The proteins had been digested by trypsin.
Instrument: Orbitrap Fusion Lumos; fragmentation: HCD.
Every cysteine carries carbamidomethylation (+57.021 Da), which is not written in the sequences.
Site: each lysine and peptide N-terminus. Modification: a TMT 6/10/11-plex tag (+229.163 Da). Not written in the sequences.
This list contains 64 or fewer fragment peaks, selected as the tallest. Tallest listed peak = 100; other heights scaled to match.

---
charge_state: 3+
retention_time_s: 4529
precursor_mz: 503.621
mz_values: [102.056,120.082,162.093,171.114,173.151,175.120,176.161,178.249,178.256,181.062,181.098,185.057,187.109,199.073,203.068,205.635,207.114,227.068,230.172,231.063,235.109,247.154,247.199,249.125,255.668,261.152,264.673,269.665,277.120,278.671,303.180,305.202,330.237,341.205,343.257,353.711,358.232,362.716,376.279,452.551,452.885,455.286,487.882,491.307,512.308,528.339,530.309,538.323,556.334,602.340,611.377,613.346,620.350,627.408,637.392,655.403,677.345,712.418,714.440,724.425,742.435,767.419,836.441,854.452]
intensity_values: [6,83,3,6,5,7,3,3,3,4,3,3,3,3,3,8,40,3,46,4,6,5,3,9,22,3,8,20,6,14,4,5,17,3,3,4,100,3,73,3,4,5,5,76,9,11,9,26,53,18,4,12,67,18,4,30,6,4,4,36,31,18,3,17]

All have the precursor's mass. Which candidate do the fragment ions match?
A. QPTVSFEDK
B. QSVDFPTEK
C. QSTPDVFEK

Candidate A: QPTVSFEDK.

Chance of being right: 99%
Fragment assignments: 102.056 (Imm-E); 120.082 (Imm-F); 187.109 (VS internal); 207.114 (SF-CO internal); 230.172 (whole tag); 235.109 (SF internal); 249.125 (FE-CO internal); 277.120 (FE internal); 330.237 (a1); 358.232 (b1); 376.279 (y1); 455.286 (b2); 491.307 (y2); 528.339 (a3); 538.323 (b3-H2O); 556.334 (b3); 602.340 (y3-H2O); 620.350 (y3); 627.408 (a4); 637.392 (b4-H2O); 655.403 (b4); 714.440 (a5); 724.425 (b5-H2O); 742.435 (b5); 767.419 (y4); 836.441 (y5-H2O); 854.452 (y5)